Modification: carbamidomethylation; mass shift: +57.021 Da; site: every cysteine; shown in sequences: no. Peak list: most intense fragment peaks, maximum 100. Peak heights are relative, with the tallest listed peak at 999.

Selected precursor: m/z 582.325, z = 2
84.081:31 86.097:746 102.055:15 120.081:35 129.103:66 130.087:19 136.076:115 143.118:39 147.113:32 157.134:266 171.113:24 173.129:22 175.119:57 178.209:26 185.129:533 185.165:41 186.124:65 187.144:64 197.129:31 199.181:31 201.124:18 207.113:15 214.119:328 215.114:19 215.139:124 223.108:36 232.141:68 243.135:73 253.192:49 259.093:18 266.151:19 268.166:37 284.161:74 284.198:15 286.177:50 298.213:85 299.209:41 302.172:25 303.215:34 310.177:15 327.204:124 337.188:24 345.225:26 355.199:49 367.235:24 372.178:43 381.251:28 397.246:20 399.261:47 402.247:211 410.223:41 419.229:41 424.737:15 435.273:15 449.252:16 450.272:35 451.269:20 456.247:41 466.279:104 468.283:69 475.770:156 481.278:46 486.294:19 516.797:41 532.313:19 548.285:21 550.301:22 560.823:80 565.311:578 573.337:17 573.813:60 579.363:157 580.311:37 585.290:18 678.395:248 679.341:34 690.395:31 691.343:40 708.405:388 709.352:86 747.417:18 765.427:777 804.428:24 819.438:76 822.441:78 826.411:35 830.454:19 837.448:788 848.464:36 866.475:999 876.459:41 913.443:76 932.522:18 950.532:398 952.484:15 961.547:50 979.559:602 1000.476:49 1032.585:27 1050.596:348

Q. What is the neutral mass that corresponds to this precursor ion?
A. The m/z less the proton mass (1.00728), all multiplied by 2, is 1162.635 Da.

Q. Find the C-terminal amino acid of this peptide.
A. Arginine, symbol R.

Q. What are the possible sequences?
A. [Acetyl]-ALATSLFKN[Deamidated]R
Match confidence: fairly high, 95%
Other possibilities: none

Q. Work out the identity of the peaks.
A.
imm K-NH3: 84.081
imm L/I: 86.097
imm F: 120.081
y1: 175.119
int(LAT-H2O): 268.166
int(TSL-H2O): 284.161
int(LAT): 286.177
int(TSL): 302.172
y7-H2O++: 424.737
y9-H2O++: 516.797
y4-NH3: 548.285
y4: 565.311
prec-NH3++: 573.813
y5: 678.395
y6-H2O: 747.417
y6: 765.427
y7-H2O: 848.464
y7: 866.475
y9-H2O: 1032.585
y9: 1050.596

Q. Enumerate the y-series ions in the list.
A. y1, y4, y5, y6, y7 and y9.

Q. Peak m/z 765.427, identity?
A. The peak at m/z 765.427 is y6: the last 6 residues (SLFKNR), charge 1+.

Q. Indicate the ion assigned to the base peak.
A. What appears at m/z 866.475 is y7, namely the last 7 residues (TSLFKNR), charge 1+.